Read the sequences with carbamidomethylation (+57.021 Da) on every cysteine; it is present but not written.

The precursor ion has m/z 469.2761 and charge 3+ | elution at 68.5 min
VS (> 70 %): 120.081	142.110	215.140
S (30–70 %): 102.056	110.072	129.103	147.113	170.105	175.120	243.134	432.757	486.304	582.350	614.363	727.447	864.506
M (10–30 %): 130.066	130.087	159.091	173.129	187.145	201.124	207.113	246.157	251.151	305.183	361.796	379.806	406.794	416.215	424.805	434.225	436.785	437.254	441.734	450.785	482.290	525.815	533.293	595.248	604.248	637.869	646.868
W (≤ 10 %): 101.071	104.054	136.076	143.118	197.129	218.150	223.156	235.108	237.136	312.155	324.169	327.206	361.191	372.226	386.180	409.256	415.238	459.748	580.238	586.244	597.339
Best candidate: LELSVHLQPITR - very strong
Bond coverage: 8 of 11 | Protein's organism: Homo sapiens | Precursor neutral mass: 1404.806 Da | Order taken from the database: L3-S4, P9-T11
Explained peaks:
mz,ion
101.071,Imm-Q
102.056,Imm-E
110.072,Imm-H
175.120,y1
215.140,a2
243.134,b2
324.169,int. SVH
372.226,y3-17
432.757,y7^2+
437.254,int. LSVH
482.290,y8^2+
486.304,y4
582.350,y10^2+
597.339,y5-17
614.363,y5
637.869,y11-18^2+
646.868,y11^2+
727.447,y6
864.506,y7

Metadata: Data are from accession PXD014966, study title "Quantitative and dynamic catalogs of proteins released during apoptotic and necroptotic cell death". Biological source: Homo sapiens. Digested with trypsin. Fragmented using HCD.